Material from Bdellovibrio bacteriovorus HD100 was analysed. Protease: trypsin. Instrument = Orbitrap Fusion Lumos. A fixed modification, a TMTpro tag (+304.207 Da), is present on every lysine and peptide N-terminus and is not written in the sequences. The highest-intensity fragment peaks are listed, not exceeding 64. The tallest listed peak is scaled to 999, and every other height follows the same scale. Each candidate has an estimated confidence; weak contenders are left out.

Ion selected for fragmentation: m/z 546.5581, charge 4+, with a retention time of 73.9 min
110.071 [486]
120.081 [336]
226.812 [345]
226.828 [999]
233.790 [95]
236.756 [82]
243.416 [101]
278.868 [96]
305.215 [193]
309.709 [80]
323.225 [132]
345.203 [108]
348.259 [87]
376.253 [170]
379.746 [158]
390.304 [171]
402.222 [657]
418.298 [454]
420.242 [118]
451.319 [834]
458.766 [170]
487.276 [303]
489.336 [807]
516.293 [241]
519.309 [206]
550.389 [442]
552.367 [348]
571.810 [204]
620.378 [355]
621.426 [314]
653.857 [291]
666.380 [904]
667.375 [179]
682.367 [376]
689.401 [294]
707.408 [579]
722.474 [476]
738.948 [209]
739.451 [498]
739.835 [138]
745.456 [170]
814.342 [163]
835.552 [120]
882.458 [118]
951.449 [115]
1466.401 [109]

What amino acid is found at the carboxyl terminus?
Lysine (K).

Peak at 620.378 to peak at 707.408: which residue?
Spacing 87.030 -> serine (S), residue mass 87.032.

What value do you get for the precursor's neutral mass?
2182.203 Da; that is (m/z − 1.00728) times 4.

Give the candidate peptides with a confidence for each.
LAMSLGFQTGDHAVK (confidence 0.99)

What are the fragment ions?
immonium H = 110.071; immonium F = 120.081; intact tag = 305.215; y4++ = 379.746; a1+ = 390.304; b1+ = 418.298; y1+ = 451.319; b2+ = 489.336; y7++ = 516.293; y2+ = 550.389; y8-NH3++ = 571.810; b3+ = 620.378; y3+ = 621.426; y9++ = 653.857; y10++ = 682.367; b4-H2O+ = 689.401; b4+ = 707.408

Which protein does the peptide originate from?
Outer membrane protein beta-barrel domain-containing protein (Bd1946, Q6MLR1), residues 111 to 125.

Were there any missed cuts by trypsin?
There are none.

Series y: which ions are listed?
y1, y2, y3, y4, y7, y9 and y10.

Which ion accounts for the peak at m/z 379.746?
m/z 379.746 = y4++; the last 4 residues (HAVK), charge 2+.